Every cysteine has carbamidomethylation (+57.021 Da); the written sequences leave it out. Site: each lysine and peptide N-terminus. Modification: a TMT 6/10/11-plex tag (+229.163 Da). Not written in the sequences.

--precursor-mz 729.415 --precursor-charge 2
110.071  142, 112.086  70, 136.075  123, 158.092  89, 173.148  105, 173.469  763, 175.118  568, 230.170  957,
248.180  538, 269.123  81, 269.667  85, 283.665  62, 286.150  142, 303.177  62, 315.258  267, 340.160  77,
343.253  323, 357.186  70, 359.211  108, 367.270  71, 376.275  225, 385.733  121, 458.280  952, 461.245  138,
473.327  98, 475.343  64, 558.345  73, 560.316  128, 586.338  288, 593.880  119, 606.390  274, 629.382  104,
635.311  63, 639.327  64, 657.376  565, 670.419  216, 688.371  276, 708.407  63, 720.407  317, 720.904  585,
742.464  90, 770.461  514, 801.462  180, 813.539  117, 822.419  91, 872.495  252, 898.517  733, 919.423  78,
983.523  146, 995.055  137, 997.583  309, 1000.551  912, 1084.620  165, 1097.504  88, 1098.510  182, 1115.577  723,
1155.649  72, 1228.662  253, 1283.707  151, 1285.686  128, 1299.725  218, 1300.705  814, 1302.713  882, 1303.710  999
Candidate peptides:
  LDQAIQVSAQR (prob. 99%)
Modifications: only the fixed ones
Molecular formula: C59[13C]4H109N18[15N]O20
Monoisotopic mass: 1456.8201 Da
Bonds covered: 10 of 10
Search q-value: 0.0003
Source protein: ABC transporter domain-containing protein (CTHT_0041040, G0SA53)
Location: 97-107
Annotation: 175.118: y1 | 303.177: y2 | 461.245: y4 | 560.316: y5 | 688.371: y6 | 801.462: y7 | 872.495: y8 | 1000.551: y9 | 1115.577: y10 | 343.253: b1 | 458.280: b2 | 586.338: b3 | 657.376: b4 | 770.461: b5 | 898.517: b6 | 997.583: b7 | 1084.620: b8 | 1155.649: b9 | 1283.707: b10 | 158.092: y1-NH3 | 286.150: y2-NH3 | 357.186: y3-NH3 | 983.523: y9-NH3 | 315.258: a1 | 558.345: a3 | 629.382: a4 | 742.464: a5 | 720.407: precursor-H2O++ | 720.904: precursor-NH3++ | 112.086: imm. R-NH3 | 230.170: intact tag

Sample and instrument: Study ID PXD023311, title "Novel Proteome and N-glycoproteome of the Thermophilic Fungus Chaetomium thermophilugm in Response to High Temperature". The origin of the sample is Thermochaetoides thermophila. The sample was digested using trypsin. Fragmentation was carried out by HCD, with Q Exactive Plus as the instrument.